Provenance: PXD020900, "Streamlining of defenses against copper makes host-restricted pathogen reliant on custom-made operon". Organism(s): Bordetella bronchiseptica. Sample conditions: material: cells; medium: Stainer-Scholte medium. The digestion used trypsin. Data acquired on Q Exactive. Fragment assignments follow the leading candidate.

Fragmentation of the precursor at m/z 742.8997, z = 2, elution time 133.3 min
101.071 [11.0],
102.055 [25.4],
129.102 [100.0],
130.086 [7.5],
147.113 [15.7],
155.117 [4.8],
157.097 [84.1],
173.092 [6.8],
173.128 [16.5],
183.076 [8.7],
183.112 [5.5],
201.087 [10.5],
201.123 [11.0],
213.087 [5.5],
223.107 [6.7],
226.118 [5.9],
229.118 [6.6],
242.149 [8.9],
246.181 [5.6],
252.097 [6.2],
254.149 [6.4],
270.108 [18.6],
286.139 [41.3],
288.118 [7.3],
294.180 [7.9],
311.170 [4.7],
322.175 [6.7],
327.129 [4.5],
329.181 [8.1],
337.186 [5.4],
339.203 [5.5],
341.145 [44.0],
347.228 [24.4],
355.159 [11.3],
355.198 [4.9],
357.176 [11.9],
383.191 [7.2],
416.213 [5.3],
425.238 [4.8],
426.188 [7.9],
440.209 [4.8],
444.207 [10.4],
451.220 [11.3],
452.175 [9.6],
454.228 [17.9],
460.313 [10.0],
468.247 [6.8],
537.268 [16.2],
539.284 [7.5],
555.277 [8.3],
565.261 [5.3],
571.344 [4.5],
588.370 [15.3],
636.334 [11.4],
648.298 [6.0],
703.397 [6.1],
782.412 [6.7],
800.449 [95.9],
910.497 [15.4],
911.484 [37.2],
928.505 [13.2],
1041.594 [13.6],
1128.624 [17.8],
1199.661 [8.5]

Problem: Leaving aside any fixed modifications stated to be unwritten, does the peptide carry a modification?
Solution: No modifications to list.

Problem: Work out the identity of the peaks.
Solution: y1 +K 147.113, y2 +V 246.181, y3 +T 347.228, y4 +I 460.313, y5 +Q 588.370, y6 +D 703.397, y7 +P 800.449, y8 +Q 928.505, y9 +I 1041.594, y10 +S 1128.624, y11 +A 1199.661, b2 +GV 157.097, b3 +E 286.139, b4 +A 357.176, b5 +S 444.207, y1-NH3 130.086, y5-NH3 571.344, y8-H2O 910.497, y8-NH3 911.484, b6-H2O 539.284, a2 129.102, a4 329.181, a5 416.213, EA-CO internal 173.092, SI-CO internal 173.128, EA-H2O internal 183.076, SI-H2O internal 183.112, EA internal 201.087, SI internal 201.123, PD internal 213.087, QP internal 226.118, VE internal 229.118, IQ internal 242.149, EAS-H2O internal 270.108, EAS internal 288.118, IQP internal 339.203, QPD internal 341.145, IQPD internal 454.228, PDQIT internal 555.277, immonium Q 101.071, immonium E 102.055

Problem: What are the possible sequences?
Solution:
1) GVEASIQPDQITVK (99%)

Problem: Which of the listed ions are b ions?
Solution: b2, b3, b4 and b5.

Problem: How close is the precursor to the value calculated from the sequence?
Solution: Theoretical m/z = 742.9014, thus error = -2.3 ppm.

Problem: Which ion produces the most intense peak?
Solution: The signal at m/z 129.102 corresponds to a2, namely the first 2 residues (GV), charge 1+, minus CO.